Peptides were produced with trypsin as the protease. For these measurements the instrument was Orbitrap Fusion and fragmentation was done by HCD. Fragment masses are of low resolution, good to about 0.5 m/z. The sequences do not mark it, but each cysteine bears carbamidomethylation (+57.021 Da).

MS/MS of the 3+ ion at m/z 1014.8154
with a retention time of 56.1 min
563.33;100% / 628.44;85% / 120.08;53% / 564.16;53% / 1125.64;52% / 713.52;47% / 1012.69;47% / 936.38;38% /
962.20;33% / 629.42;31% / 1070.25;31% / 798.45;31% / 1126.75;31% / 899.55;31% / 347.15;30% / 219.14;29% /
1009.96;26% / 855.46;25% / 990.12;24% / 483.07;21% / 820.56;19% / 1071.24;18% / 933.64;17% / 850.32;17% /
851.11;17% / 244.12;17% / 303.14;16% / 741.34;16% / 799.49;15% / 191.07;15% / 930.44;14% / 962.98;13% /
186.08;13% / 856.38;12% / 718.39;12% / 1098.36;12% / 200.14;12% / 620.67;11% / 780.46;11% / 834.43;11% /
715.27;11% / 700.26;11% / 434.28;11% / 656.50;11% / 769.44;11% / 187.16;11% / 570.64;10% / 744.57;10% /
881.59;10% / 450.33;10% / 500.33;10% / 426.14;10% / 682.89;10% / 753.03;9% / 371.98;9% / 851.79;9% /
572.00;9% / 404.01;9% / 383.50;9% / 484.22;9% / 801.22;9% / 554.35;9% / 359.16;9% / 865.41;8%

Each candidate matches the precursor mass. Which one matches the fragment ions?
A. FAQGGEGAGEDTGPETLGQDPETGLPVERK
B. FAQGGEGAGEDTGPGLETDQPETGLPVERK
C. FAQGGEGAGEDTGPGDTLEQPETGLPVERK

A: FAQGGEGAGEDTGPETLGQDPETGLPVERK. The number of matched b and y ions is 20 for A, 18 for B and 17 for C.

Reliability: 99%
Ion assignments: 303.14 (y2) | 628.44 (y5) | 741.34 (y6) | 798.45 (y7) | 899.55 (y8) | 450.33 (y8^2+) | 1125.64 (y10) | 563.33 (y10^2+) | 713.52 (y13^2+) | 820.56 (y15^2+) | 933.64 (y17^2+) | 962.20 (y18^2+) | 1012.69 (y19^2+) | 1070.25 (y20^2+) | 219.14 (b2) | 347.15 (b3) | 718.39 (b8) | 753.03 (b16^2+) | 780.46 (y7-H2O) | 700.26 (b8-H2O) | 191.07 (a2) | 120.08 (F immonium) | 629.42 (y5 isotope) | 799.49 (y7 isotope) | 1126.75 (y10 isotope)